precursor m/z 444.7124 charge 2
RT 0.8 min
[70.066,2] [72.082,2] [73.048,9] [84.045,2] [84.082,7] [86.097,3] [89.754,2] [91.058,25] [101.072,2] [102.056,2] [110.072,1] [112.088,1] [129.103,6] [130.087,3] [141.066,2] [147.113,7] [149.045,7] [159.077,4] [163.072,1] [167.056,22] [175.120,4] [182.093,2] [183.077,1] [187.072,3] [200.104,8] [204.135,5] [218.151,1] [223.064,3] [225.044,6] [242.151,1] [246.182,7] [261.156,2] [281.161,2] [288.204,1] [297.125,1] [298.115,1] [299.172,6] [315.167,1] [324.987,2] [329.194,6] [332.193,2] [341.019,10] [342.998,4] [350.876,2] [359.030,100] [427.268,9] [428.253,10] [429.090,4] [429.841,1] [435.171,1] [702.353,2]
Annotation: immonium E-H2O (84.05), immonium K-NH3 (84.08), immonium Q (101.07), immonium E (102.06), y1-H2O+ (129.10), y1-NH3+ (130.09), y1+ (147.11), a2+ (159.08), b2+ (187.07), y2+ (204.14), y3-NH3+ (315.17), y3+ (332.19), y7+ (702.35)
Top candidate: GEGAQNQGK
Probability: 0.90
Mods: none | Calculated mass: 887.4097 Da | Mass error: +0.6 ppm | Explained intensity: 14% | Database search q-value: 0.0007 | Protein: Ribosome-binding protein 1 (RRBP1, Q9P2E9) | Protein's organism: Homo sapiens | Precursor neutral mass: 887.410 Da | Residues whose order the peaks leave open: G1-E2, G3-N6

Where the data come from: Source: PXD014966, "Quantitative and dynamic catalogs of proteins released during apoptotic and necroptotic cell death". This sample is of Homo sapiens origin. Experimental condition: time: 7 h; method: label-free. Peptides were produced with trypsin as the protease. Fragmentation by HCD.